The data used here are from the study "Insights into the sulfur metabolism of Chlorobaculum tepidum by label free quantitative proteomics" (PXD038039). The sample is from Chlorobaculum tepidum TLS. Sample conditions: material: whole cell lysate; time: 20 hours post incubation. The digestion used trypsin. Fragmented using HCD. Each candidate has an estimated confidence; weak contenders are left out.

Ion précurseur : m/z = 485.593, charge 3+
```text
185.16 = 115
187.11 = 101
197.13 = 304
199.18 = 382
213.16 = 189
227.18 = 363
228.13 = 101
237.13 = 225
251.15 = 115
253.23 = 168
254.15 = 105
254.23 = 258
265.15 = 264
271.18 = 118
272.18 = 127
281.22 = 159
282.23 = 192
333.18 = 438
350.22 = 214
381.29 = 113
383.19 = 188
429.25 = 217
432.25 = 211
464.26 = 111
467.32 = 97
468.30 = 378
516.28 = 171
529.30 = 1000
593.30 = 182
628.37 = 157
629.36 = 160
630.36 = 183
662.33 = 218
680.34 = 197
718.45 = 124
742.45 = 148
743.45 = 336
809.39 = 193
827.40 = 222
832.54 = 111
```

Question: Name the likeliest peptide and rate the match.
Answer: VHLNESFVPVGEK
Conf.: firm, 99%

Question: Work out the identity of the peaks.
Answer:
197.13  internal VP
228.13  internal LN
237.13  b2
251.15  internal HL
254.15  internal PVG
265.15  y5²⁺
333.18  y3
350.22  b3
383.19  internal PVGE
432.25  y4
464.26  b4
529.30  y5
593.30  b5
628.37  y6
662.33  b6-H2O
680.34  b6
809.39  b7-H2O
827.40  b7